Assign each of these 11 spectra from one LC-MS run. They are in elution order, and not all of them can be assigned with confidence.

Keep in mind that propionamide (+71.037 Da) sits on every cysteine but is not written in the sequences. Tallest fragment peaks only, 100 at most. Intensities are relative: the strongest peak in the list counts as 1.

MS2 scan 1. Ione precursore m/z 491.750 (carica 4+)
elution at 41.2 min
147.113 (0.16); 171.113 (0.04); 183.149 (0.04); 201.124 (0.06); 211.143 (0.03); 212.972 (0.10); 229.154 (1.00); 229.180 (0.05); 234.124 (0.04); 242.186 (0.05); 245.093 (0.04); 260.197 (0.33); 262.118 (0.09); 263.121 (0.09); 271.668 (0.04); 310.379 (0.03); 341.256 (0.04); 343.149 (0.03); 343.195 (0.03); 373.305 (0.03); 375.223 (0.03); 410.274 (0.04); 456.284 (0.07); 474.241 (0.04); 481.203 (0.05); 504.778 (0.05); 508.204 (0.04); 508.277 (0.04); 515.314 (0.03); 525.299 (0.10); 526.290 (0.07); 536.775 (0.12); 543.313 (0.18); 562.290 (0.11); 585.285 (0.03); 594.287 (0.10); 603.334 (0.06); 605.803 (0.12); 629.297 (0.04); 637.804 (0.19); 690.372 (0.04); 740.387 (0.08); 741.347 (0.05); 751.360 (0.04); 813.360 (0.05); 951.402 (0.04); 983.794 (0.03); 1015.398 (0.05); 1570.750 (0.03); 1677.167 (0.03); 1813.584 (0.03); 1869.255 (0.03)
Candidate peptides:
1) KVLDSFSN[Deamidated]GM[Oxidation]KHLDDLK	high
Calculated monoisotopic mass: 1962.9721 Da; Share of listed intensity explained: 47%; Protein's organism: Bos taurus
Peak assignments:
* 147.113 = y1
* 260.197 = y2
* 375.223 = y3
* 603.334 = y5
* 740.387 = y6
* 536.775 = y9^2
* 594.287 = y10^2
* 637.804 = y11^2
* 341.256 = b3
* 456.284 = b4
* 543.313 = b5
* 690.372 = b6
* 242.186 = y2-H2O
* 504.778 = y9-CH4SO^2
* 562.290 = y10-CH4SO^2
* 585.285 = y10-H2O^2
* 605.803 = y11-CH4SO^2
* 629.297 = y11-NH3^2
* 211.143 = b2-NH3
* 525.299 = b5-H2O
* 526.290 = b5-NH3
* 481.203 = internal-HLDD

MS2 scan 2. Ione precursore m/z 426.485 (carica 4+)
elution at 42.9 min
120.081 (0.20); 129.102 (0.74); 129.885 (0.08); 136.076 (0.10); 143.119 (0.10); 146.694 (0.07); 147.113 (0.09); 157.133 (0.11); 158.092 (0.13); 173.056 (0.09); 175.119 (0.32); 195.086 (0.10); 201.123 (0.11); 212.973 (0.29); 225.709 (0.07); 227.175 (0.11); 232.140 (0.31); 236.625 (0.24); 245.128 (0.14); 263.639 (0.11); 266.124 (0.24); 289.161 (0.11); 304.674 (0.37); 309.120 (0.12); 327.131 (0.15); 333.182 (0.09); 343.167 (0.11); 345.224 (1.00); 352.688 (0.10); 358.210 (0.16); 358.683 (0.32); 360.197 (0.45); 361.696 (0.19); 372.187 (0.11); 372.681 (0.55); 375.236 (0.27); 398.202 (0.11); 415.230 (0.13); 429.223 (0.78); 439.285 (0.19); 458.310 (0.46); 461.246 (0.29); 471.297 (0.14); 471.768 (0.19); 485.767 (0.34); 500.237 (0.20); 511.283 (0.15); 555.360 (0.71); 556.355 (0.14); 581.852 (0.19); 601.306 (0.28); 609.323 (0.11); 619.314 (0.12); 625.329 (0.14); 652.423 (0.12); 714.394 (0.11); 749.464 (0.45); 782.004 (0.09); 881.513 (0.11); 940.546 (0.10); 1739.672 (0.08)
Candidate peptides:
1) HQPHPFLLLGTTANR as its M+1 isotope	very high
Calculated monoisotopic mass: 1700.9111 Da; Share of listed intensity explained: 33%; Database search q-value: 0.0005; Protein's organism: Bos taurus
Peak assignments:
* 175.119 = y1
* 289.161 = y2
* 360.197 = y3
* 461.246 = y4
* 619.314 = y6
* 266.124 = b2
* 500.237 = b4
* 372.681 = b6^2
* 429.223 = b7^2
* 485.767 = b8^2
* 158.092 = y1-NH3
* 601.306 = y6-H2O
* 714.394 = y7-H2O
* 940.546 = y9-H2O
* 358.210 = internal-PFL
* 471.297 = internal-PFLL
* 120.081 = Imm-F

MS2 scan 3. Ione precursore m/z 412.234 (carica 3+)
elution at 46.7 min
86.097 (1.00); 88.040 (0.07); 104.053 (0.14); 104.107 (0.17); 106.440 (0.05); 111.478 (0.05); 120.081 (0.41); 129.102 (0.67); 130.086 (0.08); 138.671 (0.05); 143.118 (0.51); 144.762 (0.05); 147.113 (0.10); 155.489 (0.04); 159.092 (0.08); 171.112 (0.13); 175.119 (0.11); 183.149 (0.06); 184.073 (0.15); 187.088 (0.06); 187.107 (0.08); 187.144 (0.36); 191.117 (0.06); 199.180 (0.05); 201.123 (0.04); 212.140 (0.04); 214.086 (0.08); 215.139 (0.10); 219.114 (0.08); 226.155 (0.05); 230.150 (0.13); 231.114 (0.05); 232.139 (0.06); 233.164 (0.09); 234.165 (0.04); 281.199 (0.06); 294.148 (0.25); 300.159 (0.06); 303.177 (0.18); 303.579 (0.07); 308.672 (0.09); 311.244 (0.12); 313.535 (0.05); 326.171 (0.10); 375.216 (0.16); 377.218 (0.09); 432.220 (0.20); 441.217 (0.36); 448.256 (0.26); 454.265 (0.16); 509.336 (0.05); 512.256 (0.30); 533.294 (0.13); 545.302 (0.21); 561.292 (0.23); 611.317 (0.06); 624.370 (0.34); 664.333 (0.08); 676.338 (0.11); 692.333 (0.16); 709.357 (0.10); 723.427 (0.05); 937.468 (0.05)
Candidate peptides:
1) GLKPLDVAFM[Oxidation]K	very high
Calculated monoisotopic mass: 1233.6791 Da; Share of listed intensity explained: 59%; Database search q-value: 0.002; Protein's organism: Bos taurus
Peak assignments:
* 147.113 = y1
* 294.148 = y2
* 441.217 = y3
* 512.256 = y4
* 611.317 = y5
* 171.112 = b2
* 509.336 = b5
* 624.370 = b6
* 723.427 = b7
* 129.102 = y1-H2O
* 130.086 = y1-NH3
* 230.150 = y2-CH4SO
* 377.218 = y3-CH4SO
* 448.256 = y4-CH4SO
* 281.199 = b3-H2O
* 143.118 = a2
* 191.117 = internal-AF-CO
* 219.114 = internal-AF
* 226.155 = internal-KP
* 326.171 = internal-PLD
* 454.265 = internal-KPLD
* 86.097 = Imm-L/I
* 88.040 = Imm-D
* 104.053 = Imm-M
* 120.081 = Imm-F

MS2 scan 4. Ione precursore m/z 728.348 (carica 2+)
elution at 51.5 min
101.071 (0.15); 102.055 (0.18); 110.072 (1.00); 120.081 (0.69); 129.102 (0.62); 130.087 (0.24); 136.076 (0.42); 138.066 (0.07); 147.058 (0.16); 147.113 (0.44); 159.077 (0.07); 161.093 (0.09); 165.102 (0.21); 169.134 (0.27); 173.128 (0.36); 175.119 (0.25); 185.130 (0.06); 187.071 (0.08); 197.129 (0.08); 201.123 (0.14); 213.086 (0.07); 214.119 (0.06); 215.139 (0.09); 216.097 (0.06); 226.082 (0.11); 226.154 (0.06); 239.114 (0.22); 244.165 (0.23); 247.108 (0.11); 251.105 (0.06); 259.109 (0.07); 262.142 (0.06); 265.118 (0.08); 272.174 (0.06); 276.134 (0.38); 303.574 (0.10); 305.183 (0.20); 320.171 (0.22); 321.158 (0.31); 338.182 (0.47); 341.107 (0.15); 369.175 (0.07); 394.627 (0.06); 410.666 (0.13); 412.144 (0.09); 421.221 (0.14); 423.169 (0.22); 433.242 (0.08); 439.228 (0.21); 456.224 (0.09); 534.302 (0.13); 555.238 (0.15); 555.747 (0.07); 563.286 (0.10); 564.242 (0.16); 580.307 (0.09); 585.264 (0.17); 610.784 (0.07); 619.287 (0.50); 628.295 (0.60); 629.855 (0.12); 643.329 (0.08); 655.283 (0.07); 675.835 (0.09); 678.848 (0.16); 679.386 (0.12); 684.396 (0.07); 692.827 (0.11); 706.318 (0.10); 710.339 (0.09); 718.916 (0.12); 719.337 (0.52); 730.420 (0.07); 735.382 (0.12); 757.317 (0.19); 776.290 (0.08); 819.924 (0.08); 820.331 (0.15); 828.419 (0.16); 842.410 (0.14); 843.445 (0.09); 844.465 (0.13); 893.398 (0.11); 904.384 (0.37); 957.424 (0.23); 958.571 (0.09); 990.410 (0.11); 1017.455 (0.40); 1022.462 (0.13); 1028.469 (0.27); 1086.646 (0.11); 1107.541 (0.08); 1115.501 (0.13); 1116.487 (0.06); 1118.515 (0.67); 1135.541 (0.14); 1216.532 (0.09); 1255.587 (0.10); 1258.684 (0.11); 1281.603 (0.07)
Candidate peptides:
1) SLHTLFGDELCK with a sodium ion in place of a proton (+21.982 Da) (unlocalised)	high
Protein's organism: Bos taurus
Peak assignments:
* 147.113 = y1
* 321.158 = y2
* 563.286 = y4
* 757.317 = y6
* 904.384 = y7
* 1017.455 = y8
* 1118.515 = y9
* 1255.587 = y10
* 628.295 = y10^2
* 201.123 = b2
* 338.182 = b3
* 439.228 = b4
* 1022.462 = b9
* 1135.541 = b10
* 129.102 = y1-H2O
* 130.087 = y1-NH3
* 619.287 = y10-H2O^2
* 675.835 = y11-H2O^2
* 320.171 = b3-H2O
* 421.221 = b4-H2O
* 534.302 = b5-H2O
* 173.128 = a2
* 1107.541 = a10
* 719.337 = parent-H2O^2
* 197.129 = internal-TL-H2O
* 215.139 = internal-TL
* 239.114 = internal-HT
* 102.055 = Imm-E
* 110.072 = Imm-H
* 120.081 = Imm-F

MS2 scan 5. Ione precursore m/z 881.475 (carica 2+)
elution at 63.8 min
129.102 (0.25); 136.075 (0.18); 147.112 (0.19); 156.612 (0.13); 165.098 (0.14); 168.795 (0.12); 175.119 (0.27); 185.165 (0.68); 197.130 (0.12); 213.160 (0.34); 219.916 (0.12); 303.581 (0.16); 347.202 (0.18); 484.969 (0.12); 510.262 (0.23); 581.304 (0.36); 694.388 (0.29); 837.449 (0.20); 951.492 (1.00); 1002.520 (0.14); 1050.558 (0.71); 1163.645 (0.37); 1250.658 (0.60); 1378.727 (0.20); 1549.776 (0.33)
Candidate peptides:
1) VIGNQSLVNE[Methyl]LAYTAR	high
Calculated monoisotopic mass: 1760.9421 Da; Share of listed intensity explained: 80%; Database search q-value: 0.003
Peak assignments:
* 175.119 = y1
* 347.202 = y3
* 510.262 = y4
* 581.304 = y5
* 694.388 = y6
* 837.449 = y7
* 951.492 = y8
* 1050.558 = y9
* 1163.645 = y10
* 1250.658 = y11
* 1378.727 = y12
* 1549.776 = y14
* 213.160 = b2
* 185.165 = a2
* 136.075 = Imm-Y

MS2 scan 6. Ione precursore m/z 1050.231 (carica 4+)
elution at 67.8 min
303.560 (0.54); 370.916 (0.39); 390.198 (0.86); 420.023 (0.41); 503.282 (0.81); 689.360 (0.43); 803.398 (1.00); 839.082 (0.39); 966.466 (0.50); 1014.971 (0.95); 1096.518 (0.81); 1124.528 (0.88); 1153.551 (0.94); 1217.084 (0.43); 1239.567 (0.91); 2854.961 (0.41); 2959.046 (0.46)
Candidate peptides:
1) YSGDNIVYKPPGHSAPDMVYLGSM[Oxidation]TNFDGTYNWIQDK as its M+1 isotope	high
Calculated monoisotopic mass: 4195.8932 Da; Share of listed intensity explained: 64%; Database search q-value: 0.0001; Protein's organism: Bos taurus
Peak assignments:
* 390.198 = y3
* 503.282 = y4
* 689.360 = y5
* 803.398 = y6
* 966.466 = y7
* 1124.528 = y9
* 1239.567 = y10
* 1014.971 = b19^2
* 1096.518 = b20^2

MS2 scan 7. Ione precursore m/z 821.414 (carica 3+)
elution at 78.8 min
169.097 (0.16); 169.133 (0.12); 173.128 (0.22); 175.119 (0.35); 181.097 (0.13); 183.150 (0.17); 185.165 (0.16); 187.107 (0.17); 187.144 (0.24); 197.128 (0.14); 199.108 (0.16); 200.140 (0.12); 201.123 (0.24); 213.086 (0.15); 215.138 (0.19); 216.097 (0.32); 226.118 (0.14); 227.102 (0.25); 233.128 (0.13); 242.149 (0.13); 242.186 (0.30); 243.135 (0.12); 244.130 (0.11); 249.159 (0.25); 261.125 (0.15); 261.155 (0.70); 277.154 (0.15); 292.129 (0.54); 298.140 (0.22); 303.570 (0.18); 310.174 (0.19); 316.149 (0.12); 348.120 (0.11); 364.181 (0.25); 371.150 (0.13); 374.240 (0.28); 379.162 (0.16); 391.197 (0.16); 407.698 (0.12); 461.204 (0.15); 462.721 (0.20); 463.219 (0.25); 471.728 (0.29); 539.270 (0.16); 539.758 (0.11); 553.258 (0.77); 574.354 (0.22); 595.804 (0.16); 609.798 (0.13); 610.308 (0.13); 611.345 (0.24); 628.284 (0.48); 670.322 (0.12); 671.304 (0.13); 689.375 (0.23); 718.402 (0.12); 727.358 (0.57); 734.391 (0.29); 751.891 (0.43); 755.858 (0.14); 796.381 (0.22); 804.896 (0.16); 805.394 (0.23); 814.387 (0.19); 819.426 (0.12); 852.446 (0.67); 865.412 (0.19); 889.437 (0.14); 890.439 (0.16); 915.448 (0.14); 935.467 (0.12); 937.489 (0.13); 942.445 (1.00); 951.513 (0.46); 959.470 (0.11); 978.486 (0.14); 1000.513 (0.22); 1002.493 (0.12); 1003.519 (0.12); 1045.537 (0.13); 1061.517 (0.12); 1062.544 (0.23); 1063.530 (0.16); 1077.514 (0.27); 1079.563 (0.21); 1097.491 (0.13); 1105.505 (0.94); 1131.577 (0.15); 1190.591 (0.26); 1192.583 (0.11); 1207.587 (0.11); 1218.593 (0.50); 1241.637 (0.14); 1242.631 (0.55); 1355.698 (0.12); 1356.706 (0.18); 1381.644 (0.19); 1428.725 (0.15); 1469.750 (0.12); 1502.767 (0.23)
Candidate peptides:
1) CRAPEVSQYIYQVYDSILKN as its M+2 isotope	very high
Calculated monoisotopic mass: 2459.2155 Da; Share of listed intensity explained: 62%; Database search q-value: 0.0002; Protein's organism: Bos taurus
Peak assignments:
* 261.155 = y2
* 374.240 = y3
* 574.354 = y5
* 689.375 = y6
* 852.446 = y7
* 951.513 = y8
* 1079.563 = y9
* 1242.631 = y10
* 628.284 = b5
* 727.358 = b6
* 364.181 = b6^2
* 814.387 = b7
* 407.698 = b7^2
* 942.445 = b8
* 471.728 = b8^2
* 1105.505 = b9
* 553.258 = b9^2
* 1218.593 = b10
* 609.798 = b10^2
* 1381.644 = b11
* 804.896 = b13^2
* 244.130 = y2-NH3
* 1062.544 = y9-NH3
* 796.381 = b7-H2O
* 462.721 = b8-H2O^2
* 463.219 = b8-NH3^2
* 1077.514 = a9
* 1190.591 = a10
* 169.097 = internal-AP
* 173.128 = internal-SI-CO
* 187.107 = internal-VS
* 199.108 = internal-PE-CO
* 201.123 = internal-SI
* 216.097 = internal-SQ
* 227.102 = internal-PE
* 242.186 = internal-LK
* 249.159 = internal-YI-CO
* 277.154 = internal-YI
* 292.129 = internal-QY
* 298.140 = internal-APE
* 316.149 = internal-EVS
* 379.162 = internal-SQY
* 391.197 = internal-YQV
* 805.394 = b13^2 isotope

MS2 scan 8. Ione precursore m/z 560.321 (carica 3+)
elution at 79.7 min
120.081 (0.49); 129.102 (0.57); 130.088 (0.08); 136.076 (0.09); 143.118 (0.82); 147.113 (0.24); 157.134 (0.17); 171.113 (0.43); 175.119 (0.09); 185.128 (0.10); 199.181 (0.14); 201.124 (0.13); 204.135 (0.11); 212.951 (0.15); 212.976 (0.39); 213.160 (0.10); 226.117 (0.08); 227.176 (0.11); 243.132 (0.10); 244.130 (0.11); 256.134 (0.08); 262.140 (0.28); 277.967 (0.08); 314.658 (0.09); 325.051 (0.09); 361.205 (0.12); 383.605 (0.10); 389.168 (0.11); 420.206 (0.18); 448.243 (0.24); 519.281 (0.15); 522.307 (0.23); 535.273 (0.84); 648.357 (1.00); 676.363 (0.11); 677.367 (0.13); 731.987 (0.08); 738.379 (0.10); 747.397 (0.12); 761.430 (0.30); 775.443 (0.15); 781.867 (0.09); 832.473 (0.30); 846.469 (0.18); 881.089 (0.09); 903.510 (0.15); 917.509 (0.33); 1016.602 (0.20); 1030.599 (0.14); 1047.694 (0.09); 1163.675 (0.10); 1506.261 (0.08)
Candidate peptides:
1) AVTDKFLAAIISSVDK as its M+1 isotope	very high
Calculated monoisotopic mass: 1676.9349 Da; Share of listed intensity explained: 72%; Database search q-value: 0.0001; Protein's organism: Bos taurus
Peak assignments:
* 147.113 = y1
* 262.140 = y2
* 361.205 = y3
* 448.243 = y4
* 535.273 = y5
* 648.357 = y6
* 761.430 = y7
* 832.473 = y8
* 903.510 = y9
* 1016.602 = y10
* 1163.675 = y11
* 171.113 = b2
* 775.443 = b7
* 846.469 = b8
* 917.509 = b9
* 1030.599 = b10
* 129.102 = y1-H2O
* 130.088 = y1-NH3
* 244.130 = y2-H2O
* 143.118 = a2
* 157.134 = internal-LA-CO
* 185.128 = internal-LA
* 199.181 = internal-II-CO
* 201.124 = internal-VT
* 227.176 = internal-II
* 389.168 = internal-SSVD
* 120.081 = Imm-F

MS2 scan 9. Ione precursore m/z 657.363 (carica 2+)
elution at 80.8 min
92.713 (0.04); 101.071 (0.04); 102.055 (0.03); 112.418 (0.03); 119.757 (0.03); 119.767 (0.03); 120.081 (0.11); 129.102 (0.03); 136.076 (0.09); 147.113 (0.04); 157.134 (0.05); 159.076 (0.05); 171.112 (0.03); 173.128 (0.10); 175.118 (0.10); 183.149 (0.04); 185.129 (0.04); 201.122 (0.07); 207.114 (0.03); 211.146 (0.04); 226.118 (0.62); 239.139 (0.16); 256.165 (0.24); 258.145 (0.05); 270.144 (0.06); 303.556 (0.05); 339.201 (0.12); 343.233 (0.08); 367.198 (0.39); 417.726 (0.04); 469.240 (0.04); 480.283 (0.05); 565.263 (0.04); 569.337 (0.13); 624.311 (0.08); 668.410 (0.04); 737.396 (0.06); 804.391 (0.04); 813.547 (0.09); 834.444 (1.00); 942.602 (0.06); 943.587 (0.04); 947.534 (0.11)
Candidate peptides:
1) [Formyl]-LPQLPITNFSR	high
Calculated monoisotopic mass: 1312.7139 Da; Share of listed intensity explained: 63%; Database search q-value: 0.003
Peak assignments:
* 175.118 = y1
* 624.311 = y5
* 737.396 = y6
* 834.444 = y7
* 417.726 = y7^2
* 947.534 = y8
* 239.139 = b2
* 367.198 = b3
* 480.283 = b4
* 211.146 = a2
* 339.201 = a3
* 226.118 = internal-PQ
* 101.071 = Imm-Q
* 120.081 = Imm-F

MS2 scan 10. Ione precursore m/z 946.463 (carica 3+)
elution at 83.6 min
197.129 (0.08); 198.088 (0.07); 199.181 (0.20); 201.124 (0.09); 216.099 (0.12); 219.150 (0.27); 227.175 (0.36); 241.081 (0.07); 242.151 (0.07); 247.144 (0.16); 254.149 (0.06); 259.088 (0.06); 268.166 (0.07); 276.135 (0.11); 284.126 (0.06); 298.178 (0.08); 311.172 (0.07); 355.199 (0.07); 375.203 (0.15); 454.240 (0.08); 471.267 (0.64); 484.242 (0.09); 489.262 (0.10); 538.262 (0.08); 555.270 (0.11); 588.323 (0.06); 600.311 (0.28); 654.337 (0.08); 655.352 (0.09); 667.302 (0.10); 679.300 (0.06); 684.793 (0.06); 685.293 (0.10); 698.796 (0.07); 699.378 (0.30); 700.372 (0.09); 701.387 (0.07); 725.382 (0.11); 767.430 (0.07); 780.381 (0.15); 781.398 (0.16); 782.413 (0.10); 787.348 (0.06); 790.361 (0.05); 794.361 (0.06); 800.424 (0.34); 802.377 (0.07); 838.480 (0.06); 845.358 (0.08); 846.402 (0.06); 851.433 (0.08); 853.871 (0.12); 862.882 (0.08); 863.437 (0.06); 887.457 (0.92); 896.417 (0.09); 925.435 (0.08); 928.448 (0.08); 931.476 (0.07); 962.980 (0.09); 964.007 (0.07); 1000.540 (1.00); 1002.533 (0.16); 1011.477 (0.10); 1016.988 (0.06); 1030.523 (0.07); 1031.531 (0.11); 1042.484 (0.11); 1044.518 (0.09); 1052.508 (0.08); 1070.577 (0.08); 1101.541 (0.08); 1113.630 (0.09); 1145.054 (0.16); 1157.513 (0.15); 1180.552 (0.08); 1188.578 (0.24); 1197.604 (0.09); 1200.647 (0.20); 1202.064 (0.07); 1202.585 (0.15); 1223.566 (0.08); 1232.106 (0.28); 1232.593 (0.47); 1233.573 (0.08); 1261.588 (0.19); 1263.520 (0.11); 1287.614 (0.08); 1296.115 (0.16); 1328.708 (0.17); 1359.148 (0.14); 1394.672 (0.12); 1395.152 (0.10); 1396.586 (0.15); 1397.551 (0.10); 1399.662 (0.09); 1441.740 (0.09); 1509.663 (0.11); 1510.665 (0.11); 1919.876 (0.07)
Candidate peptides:
1) VFQSSSNYAENFIQSIISTVEPAQR with a sodium ion in place of a proton (+21.982 Da) (unlocalised)	high
Protein's organism: Bos taurus
Peak assignments:
* 471.267 = y4
* 600.311 = y5
* 699.378 = y6
* 800.424 = y7
* 887.457 = y8
* 1000.540 = y9
* 1113.630 = y10
* 1200.647 = y11
* 1328.708 = y12
* 962.980 = y17^2
* 1044.518 = y18^2
* 1101.541 = y19^2
* 1145.054 = y20^2
* 1188.578 = y21^2
* 1232.106 = y22^2
* 1296.115 = y23^2
* 247.144 = b2
* 375.203 = b3
* 1396.586 = b12
* 1509.663 = b13
* 454.240 = y4-NH3
* 782.413 = y7-H2O
* 1223.566 = y22-NH3^2
* 1287.614 = y23-NH3^2
* 219.150 = a2
* 198.088 = internal-QS-H2O
* 199.181 = internal-II-CO
* 201.124 = internal-SI
* 216.099 = internal-QS
* 227.175 = internal-II
* 242.151 = internal-IQ
* 276.135 = internal-FQ
* 1510.665 = b13 isotope

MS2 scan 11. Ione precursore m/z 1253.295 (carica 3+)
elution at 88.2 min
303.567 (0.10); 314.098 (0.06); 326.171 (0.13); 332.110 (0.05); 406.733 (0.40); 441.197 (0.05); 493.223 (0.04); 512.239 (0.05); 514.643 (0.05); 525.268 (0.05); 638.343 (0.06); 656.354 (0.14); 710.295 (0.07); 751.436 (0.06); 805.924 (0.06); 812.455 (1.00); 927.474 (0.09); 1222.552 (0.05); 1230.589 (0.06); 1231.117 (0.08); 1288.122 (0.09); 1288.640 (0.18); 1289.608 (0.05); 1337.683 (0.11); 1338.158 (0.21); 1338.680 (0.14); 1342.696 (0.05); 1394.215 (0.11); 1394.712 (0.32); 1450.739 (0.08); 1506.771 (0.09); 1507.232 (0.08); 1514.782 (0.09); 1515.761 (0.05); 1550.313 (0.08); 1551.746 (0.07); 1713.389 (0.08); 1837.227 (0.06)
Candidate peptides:
1) DSEPDLAQLLVDQIYENAMITAGLIDDPRPMVGR as its M+2 isotope	low
2) DSEPDLAQLLVDQIYEN[Deamidated]AMITAGLIDDPRPMVGR as its M+1 isotope	very low
3) DSEPDLAQLLVDQ[Deamidated]IYENAMITAGLIDDPRPMVGR as its M+1 isotope	very low
Protein's organism: Bos taurus
Peak assignments (best match):
* 812.455 = y7
* 406.733 = y7^2
* 927.474 = y8
* 805.924 = y15^2
* 1288.122 = y23^2
* 1337.683 = y24^2
* 1394.215 = y25^2
* 1450.739 = y26^2
* 1514.782 = y27^2
* 1550.313 = y28^2
* 332.110 = b3
* 314.098 = b3-H2O
* 710.295 = b7-H2O
* 326.171 = internal-PDL
* 441.197 = internal-IDDP
* 525.268 = internal-PDLAQ
* 638.343 = internal-PRPMVG
* 1394.712 = y25^2 isotope

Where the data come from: organism=Bos taurus. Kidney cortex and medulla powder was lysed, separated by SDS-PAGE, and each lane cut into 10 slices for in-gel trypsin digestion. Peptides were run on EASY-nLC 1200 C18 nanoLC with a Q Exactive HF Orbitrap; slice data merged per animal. Sample conditions: strain: German Holstein; material: kidney cortex and medulla; medium: total mixed ration, 15% crude protein. Enzyme: trypsin. The peptides were measured on Q Exactive HF.